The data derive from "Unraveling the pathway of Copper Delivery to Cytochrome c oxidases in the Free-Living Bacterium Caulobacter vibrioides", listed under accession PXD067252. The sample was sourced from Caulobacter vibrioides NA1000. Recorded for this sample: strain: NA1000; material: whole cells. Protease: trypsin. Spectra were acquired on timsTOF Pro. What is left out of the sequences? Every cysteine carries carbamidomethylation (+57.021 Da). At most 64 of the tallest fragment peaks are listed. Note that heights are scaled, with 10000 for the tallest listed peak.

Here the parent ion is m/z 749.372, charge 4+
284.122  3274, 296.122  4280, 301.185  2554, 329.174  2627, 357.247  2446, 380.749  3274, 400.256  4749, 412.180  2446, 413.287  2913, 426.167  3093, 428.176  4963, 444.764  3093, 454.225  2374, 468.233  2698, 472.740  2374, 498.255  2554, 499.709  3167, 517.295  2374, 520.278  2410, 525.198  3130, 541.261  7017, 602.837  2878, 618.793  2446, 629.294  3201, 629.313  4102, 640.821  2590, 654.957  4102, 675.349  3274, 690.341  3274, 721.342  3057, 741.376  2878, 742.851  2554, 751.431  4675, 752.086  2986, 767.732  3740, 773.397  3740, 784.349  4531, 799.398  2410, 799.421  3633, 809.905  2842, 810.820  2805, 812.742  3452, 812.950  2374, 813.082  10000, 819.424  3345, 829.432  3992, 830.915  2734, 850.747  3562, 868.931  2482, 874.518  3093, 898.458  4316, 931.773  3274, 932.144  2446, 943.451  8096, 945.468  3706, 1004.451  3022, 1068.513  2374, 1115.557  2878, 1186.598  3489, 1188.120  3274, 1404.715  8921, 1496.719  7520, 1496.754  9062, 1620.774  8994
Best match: DSVGSLAVIKPHEVNWM[Oxidation]TAGSGITHSER
Est. probability: 90%
Modifications: oxidation on M17
Formula: C128H204N38O43S
Share of listed intensity explained: 20%
Bonds covered: 7 of 27
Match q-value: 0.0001
From protein: Pirin-like protein CC_3178 (CC_3178, P58114)
Protein positions: 77-104
Measured neutral mass: 2993.459 Da
Residues whose order the peaks leave open: D1-V3, G4-L6, A7-H12, E13-M17, T18-A19, G20-S21, G22-I23, T24-R28
Annotated peaks: y9 943.451; b6-H2O 541.261; b5-H2O 428.176; y25+++ 898.458; y22+++ 812.742; b3-H2O 284.122; y5 629.294; y18-NH3++ 1004.451; b12++ 602.837; y11 1115.557; y7 799.398; y19-NH3++ 1068.513